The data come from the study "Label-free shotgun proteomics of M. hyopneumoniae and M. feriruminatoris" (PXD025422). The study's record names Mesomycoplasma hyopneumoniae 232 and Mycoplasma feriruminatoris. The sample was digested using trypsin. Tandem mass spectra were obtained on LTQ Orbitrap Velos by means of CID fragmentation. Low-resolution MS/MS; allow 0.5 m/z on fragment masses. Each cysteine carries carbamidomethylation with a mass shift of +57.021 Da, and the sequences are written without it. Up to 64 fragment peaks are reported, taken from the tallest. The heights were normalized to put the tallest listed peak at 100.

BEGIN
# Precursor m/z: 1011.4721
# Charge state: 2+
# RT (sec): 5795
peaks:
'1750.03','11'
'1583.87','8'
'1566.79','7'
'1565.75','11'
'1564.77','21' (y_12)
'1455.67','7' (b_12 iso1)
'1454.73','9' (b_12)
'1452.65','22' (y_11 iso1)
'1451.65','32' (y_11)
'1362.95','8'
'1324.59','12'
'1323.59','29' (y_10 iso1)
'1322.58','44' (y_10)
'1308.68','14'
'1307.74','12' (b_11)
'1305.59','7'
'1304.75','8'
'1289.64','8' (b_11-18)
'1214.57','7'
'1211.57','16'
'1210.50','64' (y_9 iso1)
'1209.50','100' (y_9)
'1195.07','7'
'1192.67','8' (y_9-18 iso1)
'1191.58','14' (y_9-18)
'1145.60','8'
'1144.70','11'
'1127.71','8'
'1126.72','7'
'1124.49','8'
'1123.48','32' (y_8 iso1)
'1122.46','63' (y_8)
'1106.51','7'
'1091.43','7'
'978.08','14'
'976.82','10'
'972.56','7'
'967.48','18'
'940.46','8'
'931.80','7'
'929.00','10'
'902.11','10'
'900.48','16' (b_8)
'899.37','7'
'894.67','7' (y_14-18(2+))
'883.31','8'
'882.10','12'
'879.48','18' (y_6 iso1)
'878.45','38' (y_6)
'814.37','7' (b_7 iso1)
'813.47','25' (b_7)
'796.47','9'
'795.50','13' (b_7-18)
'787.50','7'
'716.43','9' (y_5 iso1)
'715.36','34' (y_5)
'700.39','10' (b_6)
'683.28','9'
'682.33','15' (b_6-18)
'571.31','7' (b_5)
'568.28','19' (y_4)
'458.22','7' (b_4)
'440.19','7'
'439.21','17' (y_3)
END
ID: SEQILELSDEYFETYR
Confidence in the match: confident
Molecular formula: C90H132N20O33
Calculated mass: 2020.9266 Da
Bond coverage: 9 of 15
From protein: Uncharacterized protein (mhp098, Q601V3)
Location: 182-197